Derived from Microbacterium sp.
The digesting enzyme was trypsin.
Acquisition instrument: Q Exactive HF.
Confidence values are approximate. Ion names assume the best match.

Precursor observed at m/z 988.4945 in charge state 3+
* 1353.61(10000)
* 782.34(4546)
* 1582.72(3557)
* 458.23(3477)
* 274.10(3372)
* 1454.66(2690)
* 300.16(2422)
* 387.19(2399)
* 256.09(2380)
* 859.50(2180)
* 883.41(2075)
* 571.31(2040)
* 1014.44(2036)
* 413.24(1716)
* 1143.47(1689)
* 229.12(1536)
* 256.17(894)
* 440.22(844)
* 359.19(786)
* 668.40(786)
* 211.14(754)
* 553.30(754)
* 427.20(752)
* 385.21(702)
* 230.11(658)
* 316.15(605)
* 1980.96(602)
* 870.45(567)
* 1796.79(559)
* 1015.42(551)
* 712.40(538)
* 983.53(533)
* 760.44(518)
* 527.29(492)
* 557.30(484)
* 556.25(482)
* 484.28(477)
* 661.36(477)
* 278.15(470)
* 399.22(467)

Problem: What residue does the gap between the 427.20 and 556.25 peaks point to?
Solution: The step is 129.05; glutamate (E) has residue mass 129.04 and matches it.

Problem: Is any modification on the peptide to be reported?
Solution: No, there is none to report.

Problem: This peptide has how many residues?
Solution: A total of 28 residues.

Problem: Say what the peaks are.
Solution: 211.14 [PL internal]; 229.12 [DL internal]; 230.11 [GAT internal]; 256.09 [b3-H2O]; 256.17 [ALA internal]; 274.10 [b3]; 300.16 [DLA internal]; 316.15 [SDL internal]; 359.19 [a4]; 385.21 [EALA internal]; 387.19 [b4]; 399.22 [ALDV internal]; 413.24 [DLAL internal]; 427.20 [y3]; 440.22 [b5-H2O]; 458.23 [b5]; 553.30 [b6-H2O]; 556.25 [y4]; 571.31 [b6]; 782.34 [y6]; 870.45 [b9]; 983.53 [b10]; 1014.44 [y8]; 1143.47 [y9]; 1353.61 [y11]; 1454.66 [y12]; 1582.72 [y14]; 1796.79 [y16]; 1980.96 [y18]

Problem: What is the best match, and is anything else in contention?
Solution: {"ASDLALVEALALDVGATPLEMTPEEHDR": "99%"}

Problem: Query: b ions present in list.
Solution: b3, b4, b5, b6, b9 and b10.

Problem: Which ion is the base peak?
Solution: Identity of m/z 1353.61: y11 - the last 11 residues (PLEMTPEEHDR), charge 1+.

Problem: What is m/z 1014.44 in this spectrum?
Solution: Peak m/z 1014.44 -> y8: the last 8 residues (MTPEEHDR), charge 1+.

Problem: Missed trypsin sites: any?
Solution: None present.